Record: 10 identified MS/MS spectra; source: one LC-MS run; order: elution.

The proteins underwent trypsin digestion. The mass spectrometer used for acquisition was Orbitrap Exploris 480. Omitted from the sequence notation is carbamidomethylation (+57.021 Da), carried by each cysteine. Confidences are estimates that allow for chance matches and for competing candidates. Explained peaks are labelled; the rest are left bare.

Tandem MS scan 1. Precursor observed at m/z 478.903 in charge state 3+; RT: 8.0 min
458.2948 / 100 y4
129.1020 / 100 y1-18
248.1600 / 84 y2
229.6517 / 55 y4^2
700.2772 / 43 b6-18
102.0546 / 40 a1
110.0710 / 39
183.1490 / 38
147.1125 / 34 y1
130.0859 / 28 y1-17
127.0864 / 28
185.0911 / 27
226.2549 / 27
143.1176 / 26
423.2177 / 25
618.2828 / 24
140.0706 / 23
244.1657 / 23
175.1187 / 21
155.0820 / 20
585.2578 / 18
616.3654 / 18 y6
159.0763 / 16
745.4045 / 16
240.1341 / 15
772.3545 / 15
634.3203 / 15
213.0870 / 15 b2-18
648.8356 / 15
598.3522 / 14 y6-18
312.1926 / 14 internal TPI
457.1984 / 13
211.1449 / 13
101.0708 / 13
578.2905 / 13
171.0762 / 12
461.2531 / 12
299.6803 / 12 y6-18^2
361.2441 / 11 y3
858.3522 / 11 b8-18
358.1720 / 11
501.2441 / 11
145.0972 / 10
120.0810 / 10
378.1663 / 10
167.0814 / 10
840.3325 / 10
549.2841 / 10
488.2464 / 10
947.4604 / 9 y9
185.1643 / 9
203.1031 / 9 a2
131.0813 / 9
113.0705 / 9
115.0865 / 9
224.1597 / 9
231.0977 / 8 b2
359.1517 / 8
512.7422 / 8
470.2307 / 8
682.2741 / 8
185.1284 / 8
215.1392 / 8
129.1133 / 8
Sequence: ETEKDDTGTPITK
Probability correct: 0.99
Other contenders: none in contention

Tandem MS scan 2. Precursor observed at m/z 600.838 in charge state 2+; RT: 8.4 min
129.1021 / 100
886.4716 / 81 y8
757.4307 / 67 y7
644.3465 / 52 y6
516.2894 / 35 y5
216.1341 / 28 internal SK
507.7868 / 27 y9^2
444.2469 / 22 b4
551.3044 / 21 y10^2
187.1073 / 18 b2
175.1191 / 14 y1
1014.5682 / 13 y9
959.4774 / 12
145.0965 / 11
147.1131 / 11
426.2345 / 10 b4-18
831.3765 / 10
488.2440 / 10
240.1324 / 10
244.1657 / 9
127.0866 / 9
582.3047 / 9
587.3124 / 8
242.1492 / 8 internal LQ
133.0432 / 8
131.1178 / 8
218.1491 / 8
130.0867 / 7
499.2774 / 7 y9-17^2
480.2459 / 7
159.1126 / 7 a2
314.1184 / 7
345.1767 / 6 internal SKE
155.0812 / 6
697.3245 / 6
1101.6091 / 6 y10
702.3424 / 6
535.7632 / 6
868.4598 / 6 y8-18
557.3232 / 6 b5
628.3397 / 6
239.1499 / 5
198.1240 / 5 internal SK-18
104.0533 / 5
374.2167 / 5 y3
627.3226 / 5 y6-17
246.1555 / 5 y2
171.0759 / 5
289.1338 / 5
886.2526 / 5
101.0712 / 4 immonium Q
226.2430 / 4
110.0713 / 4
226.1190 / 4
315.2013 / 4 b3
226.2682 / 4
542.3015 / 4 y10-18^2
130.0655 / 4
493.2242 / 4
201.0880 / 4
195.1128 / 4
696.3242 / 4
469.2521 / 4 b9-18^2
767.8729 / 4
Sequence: VSKELQAAQAR
Probability correct: 0.99
Other contenders: none in contention

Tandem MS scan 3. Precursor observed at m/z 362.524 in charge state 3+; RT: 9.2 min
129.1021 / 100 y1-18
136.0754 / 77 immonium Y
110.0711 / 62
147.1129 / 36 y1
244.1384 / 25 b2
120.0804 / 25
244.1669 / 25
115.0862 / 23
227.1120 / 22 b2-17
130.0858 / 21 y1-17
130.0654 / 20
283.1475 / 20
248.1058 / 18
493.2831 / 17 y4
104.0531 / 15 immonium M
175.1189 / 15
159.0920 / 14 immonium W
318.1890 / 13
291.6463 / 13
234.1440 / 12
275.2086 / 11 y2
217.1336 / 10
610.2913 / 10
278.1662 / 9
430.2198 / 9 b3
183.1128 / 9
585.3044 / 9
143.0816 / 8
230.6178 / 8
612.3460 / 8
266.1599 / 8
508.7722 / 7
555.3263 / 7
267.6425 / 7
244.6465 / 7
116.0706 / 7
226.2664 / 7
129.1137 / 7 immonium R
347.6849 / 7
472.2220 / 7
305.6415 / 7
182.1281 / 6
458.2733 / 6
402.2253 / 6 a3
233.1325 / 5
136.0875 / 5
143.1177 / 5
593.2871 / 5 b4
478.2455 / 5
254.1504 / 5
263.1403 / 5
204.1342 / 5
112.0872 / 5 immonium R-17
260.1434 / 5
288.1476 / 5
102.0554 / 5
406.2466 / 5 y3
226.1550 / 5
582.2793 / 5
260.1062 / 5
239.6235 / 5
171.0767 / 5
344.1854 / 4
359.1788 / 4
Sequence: SRWYSMKK
Probability correct: 0.99
Other contenders: none in contention

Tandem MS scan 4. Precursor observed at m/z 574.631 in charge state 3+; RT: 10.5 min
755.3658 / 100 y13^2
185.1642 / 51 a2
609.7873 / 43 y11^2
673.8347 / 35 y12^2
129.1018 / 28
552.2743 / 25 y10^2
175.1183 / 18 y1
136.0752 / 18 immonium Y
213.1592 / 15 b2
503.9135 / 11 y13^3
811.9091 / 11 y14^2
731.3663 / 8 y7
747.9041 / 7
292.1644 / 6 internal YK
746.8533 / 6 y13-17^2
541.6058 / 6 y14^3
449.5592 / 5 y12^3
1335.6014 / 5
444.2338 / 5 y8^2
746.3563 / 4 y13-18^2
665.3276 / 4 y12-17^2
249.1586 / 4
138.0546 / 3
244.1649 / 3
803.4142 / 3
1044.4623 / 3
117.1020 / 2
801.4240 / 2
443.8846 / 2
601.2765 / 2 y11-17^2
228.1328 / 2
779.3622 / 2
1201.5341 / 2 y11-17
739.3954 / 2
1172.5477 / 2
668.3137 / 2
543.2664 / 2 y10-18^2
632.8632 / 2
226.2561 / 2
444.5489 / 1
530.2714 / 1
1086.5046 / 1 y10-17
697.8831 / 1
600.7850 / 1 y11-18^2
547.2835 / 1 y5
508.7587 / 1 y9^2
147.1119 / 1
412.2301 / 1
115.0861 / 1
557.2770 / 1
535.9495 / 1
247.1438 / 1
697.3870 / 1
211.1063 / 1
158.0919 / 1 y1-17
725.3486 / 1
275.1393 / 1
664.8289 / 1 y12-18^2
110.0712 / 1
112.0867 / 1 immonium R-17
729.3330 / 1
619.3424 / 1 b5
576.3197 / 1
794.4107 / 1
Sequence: VIYKDSERPSGISDR
Probability correct: 0.99
Other contenders: none in contention

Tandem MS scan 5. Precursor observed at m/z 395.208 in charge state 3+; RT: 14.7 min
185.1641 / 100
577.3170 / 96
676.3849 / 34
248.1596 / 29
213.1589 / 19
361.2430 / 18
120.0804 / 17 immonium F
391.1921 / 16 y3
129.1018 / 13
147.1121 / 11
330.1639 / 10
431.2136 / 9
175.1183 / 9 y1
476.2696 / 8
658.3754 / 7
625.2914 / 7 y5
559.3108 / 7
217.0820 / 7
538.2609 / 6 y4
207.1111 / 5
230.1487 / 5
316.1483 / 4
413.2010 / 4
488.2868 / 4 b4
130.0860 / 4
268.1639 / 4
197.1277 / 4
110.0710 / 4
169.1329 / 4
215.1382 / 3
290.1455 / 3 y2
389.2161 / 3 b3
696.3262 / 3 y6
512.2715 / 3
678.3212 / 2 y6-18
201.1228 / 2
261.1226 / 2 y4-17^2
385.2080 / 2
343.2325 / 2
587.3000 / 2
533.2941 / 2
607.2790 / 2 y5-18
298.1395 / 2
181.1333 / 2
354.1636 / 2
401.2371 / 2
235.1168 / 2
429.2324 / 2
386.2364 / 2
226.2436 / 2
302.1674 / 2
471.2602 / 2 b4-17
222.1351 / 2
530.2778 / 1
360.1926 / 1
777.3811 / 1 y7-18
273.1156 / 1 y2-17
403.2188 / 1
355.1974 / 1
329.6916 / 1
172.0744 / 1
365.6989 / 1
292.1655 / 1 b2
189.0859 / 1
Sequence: KYPVASFTDR
Probability correct: 0.99
Other contenders: none in contention

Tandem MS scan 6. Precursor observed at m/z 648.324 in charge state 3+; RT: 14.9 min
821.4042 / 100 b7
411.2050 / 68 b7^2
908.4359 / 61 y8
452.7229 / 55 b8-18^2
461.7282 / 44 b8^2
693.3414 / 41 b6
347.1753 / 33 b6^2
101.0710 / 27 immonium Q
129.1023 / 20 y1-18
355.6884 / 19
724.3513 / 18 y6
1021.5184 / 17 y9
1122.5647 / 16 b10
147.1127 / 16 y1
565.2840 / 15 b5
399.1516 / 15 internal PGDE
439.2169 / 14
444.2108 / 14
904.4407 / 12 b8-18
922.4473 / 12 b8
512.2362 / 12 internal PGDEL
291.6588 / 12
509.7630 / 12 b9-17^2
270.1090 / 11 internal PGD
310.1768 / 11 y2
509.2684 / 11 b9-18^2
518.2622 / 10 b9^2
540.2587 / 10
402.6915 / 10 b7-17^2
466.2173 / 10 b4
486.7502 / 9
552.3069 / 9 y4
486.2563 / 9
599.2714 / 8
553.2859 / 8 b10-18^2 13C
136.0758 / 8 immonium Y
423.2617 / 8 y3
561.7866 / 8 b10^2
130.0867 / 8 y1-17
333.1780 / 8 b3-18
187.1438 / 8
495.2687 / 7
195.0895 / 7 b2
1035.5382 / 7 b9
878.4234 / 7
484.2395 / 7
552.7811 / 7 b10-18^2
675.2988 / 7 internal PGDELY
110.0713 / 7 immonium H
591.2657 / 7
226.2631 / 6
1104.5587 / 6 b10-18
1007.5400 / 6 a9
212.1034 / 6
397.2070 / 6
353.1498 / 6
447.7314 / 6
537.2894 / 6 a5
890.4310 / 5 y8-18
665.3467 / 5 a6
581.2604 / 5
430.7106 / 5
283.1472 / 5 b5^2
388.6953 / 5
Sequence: GHRDVQQTLSPGDELYK
Probability correct: 0.99
Other contenders: none in contention

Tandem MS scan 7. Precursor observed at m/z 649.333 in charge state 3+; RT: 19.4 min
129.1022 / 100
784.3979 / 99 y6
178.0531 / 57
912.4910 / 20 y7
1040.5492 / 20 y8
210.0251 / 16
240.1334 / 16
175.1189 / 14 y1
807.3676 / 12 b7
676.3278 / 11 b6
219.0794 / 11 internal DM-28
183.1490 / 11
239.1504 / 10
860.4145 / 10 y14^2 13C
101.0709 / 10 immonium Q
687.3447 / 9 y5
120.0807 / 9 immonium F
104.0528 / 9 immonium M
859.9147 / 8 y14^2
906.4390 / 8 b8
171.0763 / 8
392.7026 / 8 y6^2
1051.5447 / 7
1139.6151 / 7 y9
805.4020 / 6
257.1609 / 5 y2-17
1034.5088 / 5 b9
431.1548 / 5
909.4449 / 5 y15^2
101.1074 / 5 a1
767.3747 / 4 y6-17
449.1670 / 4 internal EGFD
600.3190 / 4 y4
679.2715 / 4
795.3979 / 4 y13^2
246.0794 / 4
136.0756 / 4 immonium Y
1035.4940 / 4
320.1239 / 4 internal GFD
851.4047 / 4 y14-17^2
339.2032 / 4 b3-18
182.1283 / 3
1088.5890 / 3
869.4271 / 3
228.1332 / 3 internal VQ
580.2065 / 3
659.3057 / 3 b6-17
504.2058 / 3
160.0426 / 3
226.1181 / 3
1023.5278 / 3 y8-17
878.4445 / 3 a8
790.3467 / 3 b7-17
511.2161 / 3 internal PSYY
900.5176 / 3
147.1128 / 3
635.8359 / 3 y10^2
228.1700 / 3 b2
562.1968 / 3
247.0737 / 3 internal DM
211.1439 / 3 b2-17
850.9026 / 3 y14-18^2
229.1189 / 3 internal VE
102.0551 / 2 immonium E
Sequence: KVEGFDMVQKPSYYVR
Probability correct: 0.99
Other contenders: none in contention

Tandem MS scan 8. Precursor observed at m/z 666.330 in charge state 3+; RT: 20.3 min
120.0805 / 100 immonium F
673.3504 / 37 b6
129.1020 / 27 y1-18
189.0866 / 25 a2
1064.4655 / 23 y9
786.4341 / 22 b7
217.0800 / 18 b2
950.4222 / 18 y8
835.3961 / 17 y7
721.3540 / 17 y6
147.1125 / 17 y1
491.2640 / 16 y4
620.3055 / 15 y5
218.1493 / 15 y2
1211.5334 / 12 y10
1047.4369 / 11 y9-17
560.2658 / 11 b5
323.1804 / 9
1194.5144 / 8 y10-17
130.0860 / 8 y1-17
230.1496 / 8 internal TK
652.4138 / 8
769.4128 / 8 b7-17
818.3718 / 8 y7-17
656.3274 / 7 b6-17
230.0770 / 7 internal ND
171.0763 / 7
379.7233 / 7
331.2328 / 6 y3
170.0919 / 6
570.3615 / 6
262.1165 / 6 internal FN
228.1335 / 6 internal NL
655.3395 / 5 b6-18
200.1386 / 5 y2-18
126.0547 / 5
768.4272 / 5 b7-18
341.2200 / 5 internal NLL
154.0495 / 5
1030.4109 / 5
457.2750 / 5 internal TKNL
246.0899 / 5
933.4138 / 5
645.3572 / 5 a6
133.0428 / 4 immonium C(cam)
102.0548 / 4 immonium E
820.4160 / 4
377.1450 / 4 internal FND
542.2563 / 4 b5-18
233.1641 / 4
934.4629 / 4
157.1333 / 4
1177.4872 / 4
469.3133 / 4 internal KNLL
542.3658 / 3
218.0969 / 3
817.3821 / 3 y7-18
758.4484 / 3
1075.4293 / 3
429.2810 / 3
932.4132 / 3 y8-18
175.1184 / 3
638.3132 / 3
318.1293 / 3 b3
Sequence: SETKNLLFNDNTECLAK
Probability correct: 0.90
Other contenders: none in contention

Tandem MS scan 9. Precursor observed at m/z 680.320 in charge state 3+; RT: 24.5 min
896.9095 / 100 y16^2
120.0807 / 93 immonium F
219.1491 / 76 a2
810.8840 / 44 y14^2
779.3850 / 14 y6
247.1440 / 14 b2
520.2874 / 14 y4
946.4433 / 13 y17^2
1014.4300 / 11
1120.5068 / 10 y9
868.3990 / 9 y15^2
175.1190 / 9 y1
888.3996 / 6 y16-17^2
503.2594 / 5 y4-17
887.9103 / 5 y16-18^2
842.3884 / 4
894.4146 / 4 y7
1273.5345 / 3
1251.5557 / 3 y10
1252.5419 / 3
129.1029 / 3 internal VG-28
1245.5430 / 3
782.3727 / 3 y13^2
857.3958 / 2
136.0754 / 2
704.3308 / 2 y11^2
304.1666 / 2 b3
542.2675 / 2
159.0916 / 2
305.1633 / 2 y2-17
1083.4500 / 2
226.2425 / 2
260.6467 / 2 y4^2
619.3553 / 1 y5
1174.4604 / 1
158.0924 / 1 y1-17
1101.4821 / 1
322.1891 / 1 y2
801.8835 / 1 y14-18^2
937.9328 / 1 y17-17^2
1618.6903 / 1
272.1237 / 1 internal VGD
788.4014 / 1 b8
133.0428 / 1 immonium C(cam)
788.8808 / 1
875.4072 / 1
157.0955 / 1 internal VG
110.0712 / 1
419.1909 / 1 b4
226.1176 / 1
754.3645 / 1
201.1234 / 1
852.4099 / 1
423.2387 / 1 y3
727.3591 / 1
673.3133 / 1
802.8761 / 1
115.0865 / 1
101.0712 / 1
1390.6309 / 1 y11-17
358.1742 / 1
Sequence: FVGDGGVRMPEDCVPTFR
Probability correct: 0.99
Other contenders: none in contention

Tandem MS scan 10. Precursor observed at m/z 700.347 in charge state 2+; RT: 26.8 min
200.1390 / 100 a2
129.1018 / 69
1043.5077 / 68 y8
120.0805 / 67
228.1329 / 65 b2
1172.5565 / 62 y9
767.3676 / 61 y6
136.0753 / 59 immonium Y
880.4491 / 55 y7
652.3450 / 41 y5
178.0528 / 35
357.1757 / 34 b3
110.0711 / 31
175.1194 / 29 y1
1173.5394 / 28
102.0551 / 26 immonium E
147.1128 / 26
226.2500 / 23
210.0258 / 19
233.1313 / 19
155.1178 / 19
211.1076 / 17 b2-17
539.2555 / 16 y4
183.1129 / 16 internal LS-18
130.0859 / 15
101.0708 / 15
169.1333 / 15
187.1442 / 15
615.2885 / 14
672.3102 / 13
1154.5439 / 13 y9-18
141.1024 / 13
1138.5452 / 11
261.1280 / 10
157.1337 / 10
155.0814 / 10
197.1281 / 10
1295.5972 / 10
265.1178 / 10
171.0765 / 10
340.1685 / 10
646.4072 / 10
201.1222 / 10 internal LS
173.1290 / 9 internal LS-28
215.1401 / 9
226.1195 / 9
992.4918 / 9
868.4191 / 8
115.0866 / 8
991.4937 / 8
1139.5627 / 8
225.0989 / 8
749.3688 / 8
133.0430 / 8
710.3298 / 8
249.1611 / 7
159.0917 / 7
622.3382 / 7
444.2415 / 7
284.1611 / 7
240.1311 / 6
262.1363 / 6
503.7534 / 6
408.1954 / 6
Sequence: NLEYLDLSYNR
Probability correct: 0.99
Other contenders: none in contention